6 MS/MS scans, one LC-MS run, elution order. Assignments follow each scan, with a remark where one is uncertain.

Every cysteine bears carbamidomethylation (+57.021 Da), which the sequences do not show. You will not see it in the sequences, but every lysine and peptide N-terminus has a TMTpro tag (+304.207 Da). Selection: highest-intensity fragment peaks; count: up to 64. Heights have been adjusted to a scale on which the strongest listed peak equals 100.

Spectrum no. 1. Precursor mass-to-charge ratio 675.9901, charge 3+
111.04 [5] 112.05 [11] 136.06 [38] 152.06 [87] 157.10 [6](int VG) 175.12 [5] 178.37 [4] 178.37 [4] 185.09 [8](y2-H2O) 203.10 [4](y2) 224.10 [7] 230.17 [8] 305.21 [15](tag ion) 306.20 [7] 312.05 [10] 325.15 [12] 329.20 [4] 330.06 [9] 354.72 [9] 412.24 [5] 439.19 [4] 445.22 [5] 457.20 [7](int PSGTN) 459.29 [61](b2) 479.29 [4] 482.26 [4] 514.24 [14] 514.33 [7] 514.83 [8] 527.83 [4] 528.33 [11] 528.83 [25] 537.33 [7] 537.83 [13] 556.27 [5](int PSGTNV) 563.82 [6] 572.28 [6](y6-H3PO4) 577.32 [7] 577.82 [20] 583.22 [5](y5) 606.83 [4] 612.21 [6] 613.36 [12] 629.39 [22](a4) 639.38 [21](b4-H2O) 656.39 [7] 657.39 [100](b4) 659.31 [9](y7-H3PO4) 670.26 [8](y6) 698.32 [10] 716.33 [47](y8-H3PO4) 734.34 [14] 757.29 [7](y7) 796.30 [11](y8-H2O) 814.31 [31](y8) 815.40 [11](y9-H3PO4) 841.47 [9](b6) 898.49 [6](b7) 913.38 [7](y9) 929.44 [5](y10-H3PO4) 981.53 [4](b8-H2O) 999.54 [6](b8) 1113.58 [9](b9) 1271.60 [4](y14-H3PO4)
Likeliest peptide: PGPTPSGTNVGSSGRS(ph)PS
Confidence: 95%
Also possible: nothing close
Modified residues: phosphorylation on S16 | Precursor mass error: -0.2 ppm | Cleavages seen: 11 of 17 | Taxon: Mus musculus | Observed mass: 2024.948 Da

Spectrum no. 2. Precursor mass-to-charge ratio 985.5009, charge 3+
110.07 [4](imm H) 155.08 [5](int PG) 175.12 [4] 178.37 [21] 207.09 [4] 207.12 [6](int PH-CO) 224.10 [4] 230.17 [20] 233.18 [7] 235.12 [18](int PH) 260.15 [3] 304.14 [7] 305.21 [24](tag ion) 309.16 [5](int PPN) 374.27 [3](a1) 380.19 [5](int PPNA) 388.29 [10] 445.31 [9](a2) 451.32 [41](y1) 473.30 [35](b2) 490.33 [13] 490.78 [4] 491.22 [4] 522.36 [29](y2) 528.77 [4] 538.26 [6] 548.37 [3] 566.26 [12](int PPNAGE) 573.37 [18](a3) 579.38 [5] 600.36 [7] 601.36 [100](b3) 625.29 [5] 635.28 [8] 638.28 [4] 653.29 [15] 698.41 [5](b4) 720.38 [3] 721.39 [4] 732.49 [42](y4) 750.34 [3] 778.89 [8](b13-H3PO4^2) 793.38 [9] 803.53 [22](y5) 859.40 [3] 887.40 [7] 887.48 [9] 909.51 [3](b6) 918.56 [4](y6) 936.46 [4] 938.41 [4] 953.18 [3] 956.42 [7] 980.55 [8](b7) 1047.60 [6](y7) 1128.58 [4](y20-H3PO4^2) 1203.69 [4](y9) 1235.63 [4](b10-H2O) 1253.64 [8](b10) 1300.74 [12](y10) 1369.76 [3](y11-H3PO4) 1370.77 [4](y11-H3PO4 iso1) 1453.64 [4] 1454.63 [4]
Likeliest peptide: PAQPPNAGESPHS(ph)PGVEDAPIAK
Confidence: 95%
Also possible: nothing close
Modified residues: phosphorylation on S13 | Precursor mass error: -0.8 ppm | Cleavages seen: 14 of 22 | Taxon: Mus musculus | Observed mass: 2953.481 Da

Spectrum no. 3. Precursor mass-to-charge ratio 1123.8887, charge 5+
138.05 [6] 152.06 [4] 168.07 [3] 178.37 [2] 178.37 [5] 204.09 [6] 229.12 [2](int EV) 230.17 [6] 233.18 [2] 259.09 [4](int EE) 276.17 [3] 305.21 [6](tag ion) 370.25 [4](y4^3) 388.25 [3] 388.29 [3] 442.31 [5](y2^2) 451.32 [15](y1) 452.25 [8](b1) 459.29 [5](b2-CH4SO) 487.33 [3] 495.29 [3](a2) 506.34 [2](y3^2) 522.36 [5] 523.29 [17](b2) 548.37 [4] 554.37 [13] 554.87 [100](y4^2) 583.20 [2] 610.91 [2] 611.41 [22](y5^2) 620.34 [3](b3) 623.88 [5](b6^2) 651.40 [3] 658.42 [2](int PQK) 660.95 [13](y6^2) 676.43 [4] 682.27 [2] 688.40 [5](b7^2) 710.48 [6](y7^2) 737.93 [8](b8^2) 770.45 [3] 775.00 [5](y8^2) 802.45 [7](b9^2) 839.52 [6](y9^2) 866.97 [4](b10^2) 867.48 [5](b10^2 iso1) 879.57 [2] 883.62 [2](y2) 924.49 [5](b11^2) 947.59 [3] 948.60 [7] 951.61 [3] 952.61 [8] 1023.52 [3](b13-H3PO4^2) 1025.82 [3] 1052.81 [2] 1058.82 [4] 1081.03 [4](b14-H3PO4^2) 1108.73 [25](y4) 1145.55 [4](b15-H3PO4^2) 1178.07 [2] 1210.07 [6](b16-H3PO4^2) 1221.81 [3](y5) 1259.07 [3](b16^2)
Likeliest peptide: M(ox)APPPKEVEEDS(ph)EDEEMS(ph)EDEDDS(ph)S(ph)GEEEVVIPQKK
Confidence: 95%
Also possible: nothing close
Modified residues: oxidation on M1, phosphorylation on S12, phosphorylation on S18, phosphorylation on S24 and phosphorylation on S25 | Precursor mass error: -1.2 ppm | Cleavages seen: 19 of 35 | Taxon: Mus musculus | Observed mass: 5614.407 Da

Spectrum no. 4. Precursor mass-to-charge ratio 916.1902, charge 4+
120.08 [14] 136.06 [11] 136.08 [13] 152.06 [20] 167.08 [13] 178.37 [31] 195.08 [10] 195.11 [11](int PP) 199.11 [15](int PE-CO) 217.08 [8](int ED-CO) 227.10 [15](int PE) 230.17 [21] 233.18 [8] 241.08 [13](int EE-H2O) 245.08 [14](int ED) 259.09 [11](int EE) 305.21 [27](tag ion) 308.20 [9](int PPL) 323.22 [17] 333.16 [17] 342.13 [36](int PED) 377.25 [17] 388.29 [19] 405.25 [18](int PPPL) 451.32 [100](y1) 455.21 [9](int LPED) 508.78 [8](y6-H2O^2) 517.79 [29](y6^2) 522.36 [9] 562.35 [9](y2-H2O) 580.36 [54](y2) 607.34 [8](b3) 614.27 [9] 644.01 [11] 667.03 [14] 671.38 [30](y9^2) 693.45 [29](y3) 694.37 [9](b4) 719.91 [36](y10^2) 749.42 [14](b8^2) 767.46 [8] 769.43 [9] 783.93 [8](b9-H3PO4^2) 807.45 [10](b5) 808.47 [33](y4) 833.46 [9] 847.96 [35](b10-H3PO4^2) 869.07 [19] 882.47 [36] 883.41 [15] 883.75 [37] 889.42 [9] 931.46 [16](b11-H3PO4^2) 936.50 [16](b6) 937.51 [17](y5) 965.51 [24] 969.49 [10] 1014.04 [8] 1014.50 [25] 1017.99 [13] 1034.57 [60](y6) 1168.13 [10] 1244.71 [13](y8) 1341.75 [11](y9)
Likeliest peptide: SSQSLEEKS(ph)QS(ph)PS(ph)PPPLPEDLEK
Confidence: 99%
Also possible: nothing close
Modified residues: phosphorylation on S9, phosphorylation on S11 and phosphorylation on S13 | Precursor mass error: -3.2 ppm | Cleavages seen: 14 of 22 | Taxon: Mus musculus | Observed mass: 3660.732 Da

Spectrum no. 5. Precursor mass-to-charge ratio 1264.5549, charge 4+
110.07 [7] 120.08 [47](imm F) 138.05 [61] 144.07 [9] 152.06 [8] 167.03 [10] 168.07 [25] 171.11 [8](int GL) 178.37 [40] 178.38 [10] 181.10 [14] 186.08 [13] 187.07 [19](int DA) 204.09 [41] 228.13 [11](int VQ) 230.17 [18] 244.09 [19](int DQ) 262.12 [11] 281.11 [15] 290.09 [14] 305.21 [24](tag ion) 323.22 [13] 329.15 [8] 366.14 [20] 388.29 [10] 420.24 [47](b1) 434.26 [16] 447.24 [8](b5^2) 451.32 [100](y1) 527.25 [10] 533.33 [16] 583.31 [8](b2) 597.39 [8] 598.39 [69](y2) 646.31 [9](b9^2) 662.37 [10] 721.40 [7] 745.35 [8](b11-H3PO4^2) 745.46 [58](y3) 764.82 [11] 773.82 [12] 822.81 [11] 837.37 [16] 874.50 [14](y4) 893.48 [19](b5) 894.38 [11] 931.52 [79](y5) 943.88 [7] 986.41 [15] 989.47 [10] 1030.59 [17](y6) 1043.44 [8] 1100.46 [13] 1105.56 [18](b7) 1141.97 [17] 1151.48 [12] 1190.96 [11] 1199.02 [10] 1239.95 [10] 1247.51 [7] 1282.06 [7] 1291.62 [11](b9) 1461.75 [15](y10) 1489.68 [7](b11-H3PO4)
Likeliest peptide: DYGPRPDADS(ph)ES(ph)DNS(ph)DNNTIFVQGLGEGVSTDQVGEFFK
Confidence: 30%
Also possible: DYGPRPDADS(ph)ESDNS(ph)DNNT(ph)IFVQGLGEGVSTDQVGEFFK, 20%; DYGPRPDADS(ph)ES(ph)DNSDNNT(ph)IFVQGLGEGVSTDQVGEFFK, 20%
Observed mass: 5054.190 Da

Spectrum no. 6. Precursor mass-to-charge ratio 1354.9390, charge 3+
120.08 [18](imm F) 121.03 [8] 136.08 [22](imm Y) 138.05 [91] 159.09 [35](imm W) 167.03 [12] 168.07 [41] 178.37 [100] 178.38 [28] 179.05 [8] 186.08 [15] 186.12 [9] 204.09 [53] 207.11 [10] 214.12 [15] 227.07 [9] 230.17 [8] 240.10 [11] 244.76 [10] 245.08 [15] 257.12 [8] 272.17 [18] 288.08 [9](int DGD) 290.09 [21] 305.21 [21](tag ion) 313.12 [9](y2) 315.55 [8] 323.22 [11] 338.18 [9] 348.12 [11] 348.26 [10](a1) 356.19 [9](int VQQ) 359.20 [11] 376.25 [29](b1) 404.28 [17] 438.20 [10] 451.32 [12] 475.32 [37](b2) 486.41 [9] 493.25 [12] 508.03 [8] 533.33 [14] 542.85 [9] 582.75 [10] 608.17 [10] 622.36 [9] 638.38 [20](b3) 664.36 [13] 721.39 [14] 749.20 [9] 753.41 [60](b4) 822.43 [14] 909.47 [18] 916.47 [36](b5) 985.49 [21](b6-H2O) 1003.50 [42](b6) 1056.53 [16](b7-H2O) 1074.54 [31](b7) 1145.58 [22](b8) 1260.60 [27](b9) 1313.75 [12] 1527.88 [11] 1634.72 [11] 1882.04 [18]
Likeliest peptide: AVYDYSAADEDEVSFQDGDTIVNVQQIDDGWMY
Confidence: 90%
Also possible: nothing close
Modified residues: only the fixed ones | Precursor mass error: -0.2 ppm | Cleavages seen: 10 of 32 | Taxon: Mus musculus | Observed mass: 4061.795 Da

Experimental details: Sample from Mus musculus. Sample conditions: material: pancreas tissue; extract: phosphopeptide enrichment (Fe-NTA). The proteins underwent trypsin digestion. Acquisition: HCD on Orbitrap Fusion Lumos.